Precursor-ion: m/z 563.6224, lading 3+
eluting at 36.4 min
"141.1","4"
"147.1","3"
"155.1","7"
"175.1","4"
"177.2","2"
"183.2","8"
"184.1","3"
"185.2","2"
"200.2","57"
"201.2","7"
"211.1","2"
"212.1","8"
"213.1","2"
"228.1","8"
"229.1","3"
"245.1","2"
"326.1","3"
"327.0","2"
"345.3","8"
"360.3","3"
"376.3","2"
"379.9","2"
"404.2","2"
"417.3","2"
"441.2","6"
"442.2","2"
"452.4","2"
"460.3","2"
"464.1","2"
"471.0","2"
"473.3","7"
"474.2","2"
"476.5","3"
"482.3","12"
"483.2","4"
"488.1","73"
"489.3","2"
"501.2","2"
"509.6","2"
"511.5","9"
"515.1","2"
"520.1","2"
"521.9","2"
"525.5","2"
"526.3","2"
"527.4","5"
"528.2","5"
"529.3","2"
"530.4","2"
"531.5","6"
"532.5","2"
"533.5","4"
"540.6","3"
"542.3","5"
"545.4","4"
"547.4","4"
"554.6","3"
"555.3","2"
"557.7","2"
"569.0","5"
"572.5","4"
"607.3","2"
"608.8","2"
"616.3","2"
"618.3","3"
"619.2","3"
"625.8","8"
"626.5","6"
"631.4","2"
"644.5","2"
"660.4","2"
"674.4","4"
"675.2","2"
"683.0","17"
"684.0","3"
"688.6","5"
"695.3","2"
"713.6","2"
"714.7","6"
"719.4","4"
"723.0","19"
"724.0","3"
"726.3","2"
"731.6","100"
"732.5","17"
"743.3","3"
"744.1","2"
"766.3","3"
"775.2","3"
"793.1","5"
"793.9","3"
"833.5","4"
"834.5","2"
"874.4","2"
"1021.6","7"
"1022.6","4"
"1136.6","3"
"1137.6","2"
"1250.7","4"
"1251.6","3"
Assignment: NIPNNDGMNFVKGLR, near certain, 99%
PTMs: none
Elemental formula: C72H117N23O22S
Precursor error: -0.6 ppm
Share of listed intensity explained: 53%
Cleavages seen: 11 of 14
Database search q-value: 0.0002
Protein match: Endoglucanase A (celCCA, P17901)
Precursor neutral mass: 1687.845 Da
Order not shown by the fragments: N1-I2, G7-M8, G13-L14
Matched peaks: 175.1: y_1; 200.2: a_2; 228.1: b_2; 345.3: y_3; 473.3: y_4; 474.2: y_4 13C; 488.1: y_13^3; 511.5: y_9^2; 572.5: y_5; 625.8: y_11^2; 683.0: y_12^2; 719.4: y_6; 731.6: y_13^2; 833.5: y_7; 834.5: y_7 13C; 1021.6: y_9; 1022.6: y_9 13C; 1136.6: y_10; 1137.6: y_10 13C; 1250.7: y_11; 1251.6: y_11 13C

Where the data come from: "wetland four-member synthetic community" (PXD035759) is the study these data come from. Sample conditions: organism: Ruminiclostridium cellulolyticum + Desulfovibrio vulgaris + Methanospirillum hungatei + Methanosaeta concilii; strain: H10 + Hildenborough + JF-1 + GP6; material: cells (quad-culture cell pellet); medium: modified VM medium with 10 g/L cellulose. Peptides were generated by digestion with trypsin. Fragment spectra were generated by HCD and measured on LTQ Orbitrap Elite. The fragment scans are low resolution (about ±0.5 m/z).